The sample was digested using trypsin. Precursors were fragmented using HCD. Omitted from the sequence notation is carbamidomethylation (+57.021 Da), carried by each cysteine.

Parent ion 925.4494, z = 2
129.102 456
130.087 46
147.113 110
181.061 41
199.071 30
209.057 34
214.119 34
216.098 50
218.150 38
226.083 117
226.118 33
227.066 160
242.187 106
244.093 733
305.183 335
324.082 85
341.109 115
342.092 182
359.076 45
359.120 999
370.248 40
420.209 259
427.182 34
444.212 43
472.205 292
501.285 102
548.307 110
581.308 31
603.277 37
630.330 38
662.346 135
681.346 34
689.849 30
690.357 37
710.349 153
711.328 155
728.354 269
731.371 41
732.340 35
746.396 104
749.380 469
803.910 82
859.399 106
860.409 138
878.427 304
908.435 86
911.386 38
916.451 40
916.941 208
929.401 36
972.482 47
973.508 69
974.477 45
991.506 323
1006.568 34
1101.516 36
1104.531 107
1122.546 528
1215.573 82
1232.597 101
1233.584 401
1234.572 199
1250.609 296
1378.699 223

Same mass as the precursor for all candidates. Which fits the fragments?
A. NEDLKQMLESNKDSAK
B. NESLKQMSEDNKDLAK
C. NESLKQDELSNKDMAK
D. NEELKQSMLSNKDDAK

A, NEDLKQMLESNKDSAK. Per candidate, the matched b and y ions number 22 for A, 5 for B, 5 for C and 4 for D.

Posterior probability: 99%
Matched peaks:
359.12 → b(3)
244.09 → b(2)
1122.55 → y(10)
749.38 → y(7)
129.10 → y(1)-H2O
1233.58 → y(11)-NH3
305.18 → y(3)
991.51 → y(9)
878.43 → y(8)
1250.61 → y(11)
472.21 → b(4)
728.35 → b(6)
420.21 → y(4)
1378.70 → y(12)
916.94 → precursor-NH3^2
342.09 → b(3)-NH3
227.07 → b(2)-NH3
711.33 → b(6)-NH3
710.35 → b(6)-H2O
860.41 → y(8)-H2O
662.35 → y(6)
226.08 → b(2)-H2O
341.11 → b(3)-H2O
548.31 → y(5)
147.11 → y(1)
1104.53 → y(10)-H2O
242.19 → internal LK
859.40 → b(7)
746.40 → y(13)^2
501.29 → internal LKQM
1232.60 → y(11)-H2O
803.91 → y(14)^2
216.10 → a(2)
972.48 → b(8)
130.09 → y(1)-NH3
974.48 → y(9)-NH3
444.21 → a(4)
731.37 → y(7)-H2O
916.45 → precursor-H2O^2
370.25 → internal LKQ
218.15 → y(2)
690.36 → y(12)^2 iso1
1101.52 → b(9)
681.35 → y(12)-NH3^2
689.85 → y(12)^2